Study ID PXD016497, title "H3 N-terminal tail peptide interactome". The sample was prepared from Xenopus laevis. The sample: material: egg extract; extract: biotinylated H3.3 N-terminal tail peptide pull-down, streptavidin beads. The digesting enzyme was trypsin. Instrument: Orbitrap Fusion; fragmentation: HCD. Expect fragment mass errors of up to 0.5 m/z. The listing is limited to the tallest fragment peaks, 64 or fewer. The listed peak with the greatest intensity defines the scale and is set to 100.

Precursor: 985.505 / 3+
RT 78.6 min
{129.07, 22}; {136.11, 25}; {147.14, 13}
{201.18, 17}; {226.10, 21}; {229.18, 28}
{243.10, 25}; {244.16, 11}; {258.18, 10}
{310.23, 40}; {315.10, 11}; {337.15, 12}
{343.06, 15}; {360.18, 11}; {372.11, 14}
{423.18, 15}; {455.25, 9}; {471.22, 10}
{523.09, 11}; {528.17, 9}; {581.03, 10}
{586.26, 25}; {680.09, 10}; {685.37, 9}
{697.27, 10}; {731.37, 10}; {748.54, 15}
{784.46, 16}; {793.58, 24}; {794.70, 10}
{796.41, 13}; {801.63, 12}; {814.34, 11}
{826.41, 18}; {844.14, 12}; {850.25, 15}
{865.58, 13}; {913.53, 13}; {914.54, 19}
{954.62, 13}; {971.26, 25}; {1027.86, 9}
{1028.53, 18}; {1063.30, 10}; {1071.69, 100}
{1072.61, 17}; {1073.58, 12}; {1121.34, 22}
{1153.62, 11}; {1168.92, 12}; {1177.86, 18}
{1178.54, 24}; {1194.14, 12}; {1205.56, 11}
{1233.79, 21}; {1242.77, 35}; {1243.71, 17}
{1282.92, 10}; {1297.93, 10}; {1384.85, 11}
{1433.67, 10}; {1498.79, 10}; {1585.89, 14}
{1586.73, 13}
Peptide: VENQENVSNLEISDTELKQVVYIYK
ID confidence: near certain
Not ruled out: none close
Mods: none
Calculated mass: 2953.4920 Da
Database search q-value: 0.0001
Measured neutral mass: 2953.493 Da
Order not fixed by the main ion series: V1-E2, D14-T15, L17-Q19
What each peak is: 129.07 -> y1-H2O | 136.11 -> imm(Y) | 147.14 -> y1 | 201.18 -> a2 | 229.18 -> b2 | 310.23 -> y2 | 315.10 -> a3 | 343.06 -> b3 | 423.18 -> y3 | 471.22 -> b4 | 586.26 -> y4 | 685.37 -> y5 | 697.27 -> b6-NH3 | 784.46 -> y6 | 793.58 -> y13²⁺ | 796.41 -> b7-NH3 | 850.25 -> y14²⁺ | 914.54 -> y15²⁺ | 971.26 -> y16²⁺ | 1028.53 -> y17²⁺ | 1071.69 -> y18²⁺ | 1121.34 -> y19²⁺ | 1153.62 -> y9 | 1178.54 -> y20²⁺ | 1233.79 -> y21-H2O²⁺ | 1242.77 -> y21²⁺ | 1282.92 -> y10 | 1498.79 -> y12 | 1585.89 -> y13 | 1586.73 -> y13+i